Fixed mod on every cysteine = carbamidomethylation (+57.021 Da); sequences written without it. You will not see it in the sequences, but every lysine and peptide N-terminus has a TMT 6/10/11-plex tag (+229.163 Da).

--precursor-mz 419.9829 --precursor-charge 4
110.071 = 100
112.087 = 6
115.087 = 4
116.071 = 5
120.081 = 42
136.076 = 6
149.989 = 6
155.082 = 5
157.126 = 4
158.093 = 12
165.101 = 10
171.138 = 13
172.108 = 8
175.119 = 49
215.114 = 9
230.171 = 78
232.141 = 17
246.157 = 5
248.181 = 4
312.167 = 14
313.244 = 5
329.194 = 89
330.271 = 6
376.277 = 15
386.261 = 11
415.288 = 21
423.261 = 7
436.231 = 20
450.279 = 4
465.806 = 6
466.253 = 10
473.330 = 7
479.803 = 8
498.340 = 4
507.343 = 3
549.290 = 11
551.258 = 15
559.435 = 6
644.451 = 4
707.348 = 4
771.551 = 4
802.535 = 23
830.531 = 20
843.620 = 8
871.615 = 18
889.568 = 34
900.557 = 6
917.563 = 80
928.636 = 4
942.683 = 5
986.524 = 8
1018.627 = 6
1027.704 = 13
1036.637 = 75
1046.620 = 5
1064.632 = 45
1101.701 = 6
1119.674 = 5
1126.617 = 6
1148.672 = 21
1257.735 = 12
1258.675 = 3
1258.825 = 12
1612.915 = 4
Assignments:
mz,ion
110.071,immonium H
112.087,immonium R-NH3
120.081,immonium F
155.082,int. PG
158.093,y1-NH3+
165.101,y3++
175.119,y1+
215.114,y2-NH3+
230.171,whole tag
232.141,y2+
312.167,y3-NH3+
329.194,y3+
450.279,b4-H2O++
466.253,y4+
549.290,y5-CH4SO+
559.435,a1+
644.451,b2+
802.535,a3+
830.531,b3+
889.568,a4+
917.563,b4+
1036.637,a5+
1046.620,b5-H2O+
1064.632,b5+
Putative peptide: KGWSFM(+15.99)HPGR (prob. 0.99)
Molecular formula: C71[13C]8H119N19[15N]2O17S
Mass error: +0.1 ppm
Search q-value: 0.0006
Protein: Procollagen-lysine,2-oxoglutarate 5-dioxygenase 2 (PLOD2, O00469)
Protein's organism: Homo sapiens
Stretches of unproven order: K1-G2

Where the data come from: Organism of origin: Homo sapiens. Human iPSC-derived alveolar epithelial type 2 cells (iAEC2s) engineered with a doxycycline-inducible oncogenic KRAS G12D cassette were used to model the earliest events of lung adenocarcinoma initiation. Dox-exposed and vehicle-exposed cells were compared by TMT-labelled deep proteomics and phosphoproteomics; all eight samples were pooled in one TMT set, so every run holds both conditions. Conditions of this sample: strain: iPSC line with NKX2-1 GFP and SFTPC tdTomato reporters; material: iPSC-derived alveolar epithelial type 2 cells; genotype: doxycycline-inducible KRAS G12D in AAVS1; extract: whole proteome; tmt mix: doxycycline vs vehicle. Peptides were generated by digestion with trypsin. Acquired on Q Exactive HF-X. Note that fragments of known charge are reported as if singly charged.